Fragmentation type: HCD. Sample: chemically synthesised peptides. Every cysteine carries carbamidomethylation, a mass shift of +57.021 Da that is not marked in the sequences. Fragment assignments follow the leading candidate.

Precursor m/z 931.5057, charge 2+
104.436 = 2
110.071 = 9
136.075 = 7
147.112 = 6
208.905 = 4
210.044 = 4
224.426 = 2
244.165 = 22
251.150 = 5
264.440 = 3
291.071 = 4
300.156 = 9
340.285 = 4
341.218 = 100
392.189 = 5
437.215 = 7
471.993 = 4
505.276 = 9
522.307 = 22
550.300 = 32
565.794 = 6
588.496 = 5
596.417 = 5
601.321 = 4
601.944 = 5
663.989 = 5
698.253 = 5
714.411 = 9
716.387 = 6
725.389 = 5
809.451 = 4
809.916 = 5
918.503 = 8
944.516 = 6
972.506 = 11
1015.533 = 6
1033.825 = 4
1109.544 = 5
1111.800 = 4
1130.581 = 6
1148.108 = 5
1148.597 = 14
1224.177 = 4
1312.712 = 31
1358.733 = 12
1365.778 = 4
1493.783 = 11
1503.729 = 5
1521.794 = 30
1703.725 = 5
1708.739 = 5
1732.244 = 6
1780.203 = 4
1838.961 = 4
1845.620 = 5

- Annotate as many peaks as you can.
  y3 (341.218); b5 (550.300); y12 (1312.712); b14 (1521.794); a5 (522.307); y2 (244.165); b11 (1148.597); b13 (1358.733); b3 (300.156); immonium H (110.071); y6 (714.411); b9 (918.503); immonium Y (136.075); internal-GELH (437.215); y8 (944.516); y1 (147.112); y9 (1015.533); b11-H2O++ (565.794); b11-H2O (1130.581); y13++ (725.389); b15++ (809.916); internal-LH (251.150)

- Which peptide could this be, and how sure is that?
  IGELHPSLAETPLYPPK 0.99

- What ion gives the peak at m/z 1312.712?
  At m/z 1312.712 the ion is y12, which denotes the last 12 residues (PSLAETPLYPPK), charge 1+.

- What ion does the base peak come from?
  That peak, m/z 341.218, is y3: the last 3 residues (PPK), charge 1+.

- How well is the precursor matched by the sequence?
  The calculated m/z comes out at 931.5066, for an error of -0.9 ppm.

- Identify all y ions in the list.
  y1, y2, y3, y6, y8, y9, y12 and y13.